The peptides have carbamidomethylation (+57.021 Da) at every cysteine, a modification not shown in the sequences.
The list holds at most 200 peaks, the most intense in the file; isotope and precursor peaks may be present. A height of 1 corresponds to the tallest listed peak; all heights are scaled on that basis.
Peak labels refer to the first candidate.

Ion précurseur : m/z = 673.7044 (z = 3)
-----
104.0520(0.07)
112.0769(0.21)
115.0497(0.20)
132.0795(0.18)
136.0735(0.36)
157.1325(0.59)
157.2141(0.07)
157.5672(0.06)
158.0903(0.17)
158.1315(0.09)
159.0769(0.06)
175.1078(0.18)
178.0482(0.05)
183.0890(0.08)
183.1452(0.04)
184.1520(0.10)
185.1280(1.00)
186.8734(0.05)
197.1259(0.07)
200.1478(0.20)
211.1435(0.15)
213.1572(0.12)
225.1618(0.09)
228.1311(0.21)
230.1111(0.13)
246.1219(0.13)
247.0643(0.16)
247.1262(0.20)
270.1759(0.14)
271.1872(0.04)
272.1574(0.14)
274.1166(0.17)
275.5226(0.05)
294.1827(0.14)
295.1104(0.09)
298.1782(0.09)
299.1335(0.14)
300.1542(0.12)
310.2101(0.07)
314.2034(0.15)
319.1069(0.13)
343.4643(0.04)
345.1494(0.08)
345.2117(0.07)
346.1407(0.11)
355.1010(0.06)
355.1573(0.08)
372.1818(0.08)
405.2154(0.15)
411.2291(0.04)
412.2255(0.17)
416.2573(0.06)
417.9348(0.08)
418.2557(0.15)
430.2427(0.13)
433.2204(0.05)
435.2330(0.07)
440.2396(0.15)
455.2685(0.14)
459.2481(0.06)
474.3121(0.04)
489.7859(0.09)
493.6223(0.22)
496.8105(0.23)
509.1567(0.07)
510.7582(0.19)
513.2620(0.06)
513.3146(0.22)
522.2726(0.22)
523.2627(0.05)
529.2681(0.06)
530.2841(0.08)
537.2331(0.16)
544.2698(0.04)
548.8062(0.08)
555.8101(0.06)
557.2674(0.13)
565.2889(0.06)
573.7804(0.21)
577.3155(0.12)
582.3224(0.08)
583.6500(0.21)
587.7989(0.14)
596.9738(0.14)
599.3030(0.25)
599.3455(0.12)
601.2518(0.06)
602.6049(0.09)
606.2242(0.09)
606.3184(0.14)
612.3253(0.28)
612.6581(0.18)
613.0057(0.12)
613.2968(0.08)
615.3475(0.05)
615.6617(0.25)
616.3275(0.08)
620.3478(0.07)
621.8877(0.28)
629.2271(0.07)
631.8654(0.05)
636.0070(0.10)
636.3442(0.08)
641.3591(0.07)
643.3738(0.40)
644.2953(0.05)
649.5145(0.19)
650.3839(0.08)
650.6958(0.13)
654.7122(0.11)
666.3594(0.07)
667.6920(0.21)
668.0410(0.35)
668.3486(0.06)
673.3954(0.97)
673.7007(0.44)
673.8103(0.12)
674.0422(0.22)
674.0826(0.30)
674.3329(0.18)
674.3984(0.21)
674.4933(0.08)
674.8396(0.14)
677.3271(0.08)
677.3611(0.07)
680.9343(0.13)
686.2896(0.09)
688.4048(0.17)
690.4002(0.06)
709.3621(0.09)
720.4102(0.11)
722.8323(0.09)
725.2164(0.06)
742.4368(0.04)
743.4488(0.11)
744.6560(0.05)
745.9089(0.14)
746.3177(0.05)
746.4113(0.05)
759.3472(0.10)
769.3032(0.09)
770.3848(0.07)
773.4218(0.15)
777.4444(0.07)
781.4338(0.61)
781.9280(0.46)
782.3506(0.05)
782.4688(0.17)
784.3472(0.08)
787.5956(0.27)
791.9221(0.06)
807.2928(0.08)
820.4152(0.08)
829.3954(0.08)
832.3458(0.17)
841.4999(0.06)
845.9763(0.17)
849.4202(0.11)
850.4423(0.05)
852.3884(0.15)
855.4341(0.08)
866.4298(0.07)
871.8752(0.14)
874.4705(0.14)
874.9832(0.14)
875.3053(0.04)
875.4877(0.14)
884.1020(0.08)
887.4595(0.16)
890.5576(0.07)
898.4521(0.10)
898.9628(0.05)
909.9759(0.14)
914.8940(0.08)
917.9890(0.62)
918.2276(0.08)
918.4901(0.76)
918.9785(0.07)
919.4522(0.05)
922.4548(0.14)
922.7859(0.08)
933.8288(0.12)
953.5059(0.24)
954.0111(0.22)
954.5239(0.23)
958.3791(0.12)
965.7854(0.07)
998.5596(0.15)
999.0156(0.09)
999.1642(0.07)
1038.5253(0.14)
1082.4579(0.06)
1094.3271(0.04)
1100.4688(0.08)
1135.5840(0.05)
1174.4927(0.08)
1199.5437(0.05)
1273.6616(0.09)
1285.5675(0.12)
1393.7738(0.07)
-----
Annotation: 643.37 = y7, 742.44 = y8, 841.50 = y9, 489.79 = y10^2, 582.32 = y12^2, 631.87 = y13^2, 688.40 = y14^2, 745.91 = y15^2, 781.43 = y16^2, 874.47 = y17^2, 917.99 = y18^2, 612.33 = y18^3, 953.51 = y19^2, 636.01 = y19^3, 185.13 = b2, 272.16 = b3, 529.27 = b5, 644.30 = b6, 887.46 = b18^2, 157.13 = a2, 667.69 = precursor-H2O^3, 673.70 = precursor^3, 299.13 = internal PGSG, 300.15 = internal ADL, 612.66 = y18^3 13C, 636.34 = y19^3 13C, 746.41 = y15^2 13C, 918.49 = y18^2 13C, 954.01 = y19^2 13C
Top candidate: IASWADLVNAHVVPGSGVVK (strong, 90%)
Mods: none; Formula: C92H147N25O26; Calculated monoisotopic mass: 2018.0949 Da; Precursor mass error: -1.8 ppm; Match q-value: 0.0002; Protein match: Uridine 5'-monophosphate synthase (UMPS, P11172); Species: Homo sapiens; Stretches of unproven order: N9-A10, P14-V18, V19-K20

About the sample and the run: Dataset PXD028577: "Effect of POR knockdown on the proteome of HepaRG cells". The sample comes from Homo sapiens. Experimental condition: strain: HepaRG; material: differentiated HepaRG cells. Peptides were generated by digestion with trypsin. Mass spectrometer: 6550 iFunnel Q-TOF LC/MS.